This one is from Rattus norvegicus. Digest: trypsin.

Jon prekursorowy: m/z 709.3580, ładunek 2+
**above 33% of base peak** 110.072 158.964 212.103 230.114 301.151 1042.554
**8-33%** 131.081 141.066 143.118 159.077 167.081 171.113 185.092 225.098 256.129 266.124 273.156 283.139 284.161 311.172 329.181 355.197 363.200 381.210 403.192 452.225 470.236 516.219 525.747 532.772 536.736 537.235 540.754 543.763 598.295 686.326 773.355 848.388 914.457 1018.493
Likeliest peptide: ASAAVGLSYGAHSNL
Posterior probability: 99%
PTMs: none
Precursor error: +1.2 ppm
Backbone bonds with an ion: 7 of 14
Neutral mass: 1416.701 Da
Peaks accounted for:
110.072 → immonium H
131.081 → a2
141.066 → b2-H2O
143.118 → int(AV-CO)
159.077 → b2
171.113 → int(AV)
212.103 → b3-H2O
225.098 → int(HS)
230.114 → b3
266.124 → int(GAH)
273.156 → a4
283.139 → b4-H2O
301.151 → b4
329.181 → int(SAAV)
452.225 → y4-H2O
470.236 → y4
598.295 → y6
848.388 → y8
1018.493 → y10